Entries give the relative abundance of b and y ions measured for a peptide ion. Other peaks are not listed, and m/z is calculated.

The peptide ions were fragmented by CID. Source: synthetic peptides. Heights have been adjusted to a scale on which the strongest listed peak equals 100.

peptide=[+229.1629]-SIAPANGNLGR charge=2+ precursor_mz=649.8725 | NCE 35
317.202|38 [b1]
345.224|3 [y3]
399.714|2 [y8(2+)]
430.286|51 [b2]
459.267|1 [y4]
501.323|83 [b3]
516.289|5 [y5]
598.376|2 [b4]
630.332|5 [y6]
669.413|10 [b5]
701.369|5 [y7]
783.456|10 [b6]
798.422|100 [y8]
840.478|7 [b7]
869.459|55 [y9]
954.521|14 [b8]
982.543|26 [y10]
1067.605|6 [b9]
1124.626|11 [b10]

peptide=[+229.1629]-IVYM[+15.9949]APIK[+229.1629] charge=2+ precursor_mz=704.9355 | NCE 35
343.254|58 [b1]
376.276|32 [y1]
442.323|59 [b2]
489.360|3 [y2]
586.413|100 [y3]
605.386|39 [b3]
657.450|49 [y4]
752.421|30 [b4]
804.485|19 [y5]
823.459|42 [b5]
920.511|2 [b6]
967.548|48 [y6]
1033.595|18 [b7]
1066.617|42 [y7]

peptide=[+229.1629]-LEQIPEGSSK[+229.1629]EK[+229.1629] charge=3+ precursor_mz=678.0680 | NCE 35
343.254|9 [b1]
376.276|11 [y1]
431.792|4 [y3(2+)]
472.297|17 [b2]
475.308|5 [y4(2+)]
505.318|6 [y2]
518.824|5 [y5(2+)]
547.335|47 [y6(2+)]
600.355|37 [b3]
611.856|4 [y7(2+)]
660.382|100 [y8(2+)]
713.440|34 [b4]
716.924|13 [y9(2+)]
764.443|6 [b10(2+)]
780.953|16 [y10(2+)]
810.492|1 [b5]
828.964|17 [b11(2+)]
845.475|21 [y11(2+)]
862.576|2 [y3]
939.535|74 [b6]
949.608|2 [y4]
996.556|1 [b7]
1083.588|2 [b8]
1093.662|3 [y6]
1319.757|13 [y8]

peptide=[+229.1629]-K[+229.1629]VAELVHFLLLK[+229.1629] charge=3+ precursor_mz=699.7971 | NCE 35
343.752|3 [b2(2+)]
376.276|38 [y1]
379.270|1 [b3(2+)]
443.792|11 [b4(2+)]
489.360|53 [y2]
500.331|44 [y6(2+)]
549.865|43 [y7(2+)]
587.428|4 [b1]
602.444|41 [y3]
606.408|6 [y8(2+)]
618.397|100 [b7(2+)]
670.929|7 [y9(2+)]
686.497|2 [b2]
691.932|26 [b8(2+)]
715.528|43 [y4]
748.474|45 [b9(2+)]
755.982|2 [y11(2+)]
805.016|73 [b10(2+)]
861.558|25 [b11(2+)]
862.596|42 [y5]
886.576|5 [b4]
999.660|18 [b5]
1098.729|24 [b6]

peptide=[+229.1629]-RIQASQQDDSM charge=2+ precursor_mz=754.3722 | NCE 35
386.271|3 [b1]
457.274|4 [b6(2+)]
499.355|2 [b2]
521.304|5 [b7(2+)]
578.817|73 [b8(2+)]
595.203|1 [y5]
627.414|17 [b3]
636.331|100 [b9(2+)]
679.847|24 [b10(2+)]
698.451|6 [b4]
723.261|39 [y6]
785.483|3 [b5]
913.542|4 [b6]
1041.600|2 [b7]
1156.627|1 [b8]
1271.654|1 [b9]

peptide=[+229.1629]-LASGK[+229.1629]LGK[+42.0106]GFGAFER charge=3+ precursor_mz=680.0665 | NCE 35
343.254|7 [b1]
414.291|6 [b2]
451.230|1 [y3]
458.305|9 [b5(2+)]
501.323|4 [b3]
514.847|9 [b6(2+)]
522.267|1 [y4]
543.358|4 [b7(2+)]
562.298|1 [y10(2+)]
579.289|4 [y5]
628.411|26 [b8(2+)]
656.921|11 [b9(2+)]
726.357|3 [y6]
730.456|11 [b10(2+)]
740.927|8 [y11(2+)]
758.966|16 [b11(2+)]
769.438|6 [y12(2+)]
783.378|9 [y7]
794.485|25 [b12(2+)]
812.954|16 [y13(2+)]
848.473|100 [y14(2+)]
868.019|13 [b13(2+)]
932.540|50 [b14(2+)]
953.484|3 [y8]
1010.505|8 [y9]
1123.589|3 [y10]

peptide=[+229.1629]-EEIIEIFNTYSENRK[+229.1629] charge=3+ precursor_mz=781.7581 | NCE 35
323.714|18 [y3(2+)]
359.213|24 [b1]
376.276|26 [y1]
431.751|6 [y5(2+)]
488.255|58 [b2]
513.282|8 [y6(2+)]
532.377|2 [y2]
563.806|12 [y7(2+)]
601.339|52 [b3]
620.828|10 [y8(2+)]
646.420|12 [y3]
694.362|30 [y9(2+)]
714.424|42 [b4]
750.904|46 [y10(2+)]
815.425|46 [y11(2+)]
843.466|100 [b5]
862.494|24 [y5]
871.967|36 [y12(2+)]
928.509|72 [y13(2+)]
956.550|58 [b6]
984.499|30 [b14(2+)]
993.031|86 [y14(2+)]
1025.558|16 [y6]
1103.619|22 [b7]
1126.605|12 [y7]
1217.661|8 [b8]
1240.648|14 [y8]
1318.709|4 [b9]
1387.717|16 [y9]
1500.801|6 [y10]
1629.843|4 [y11]
1697.847|4 [b12]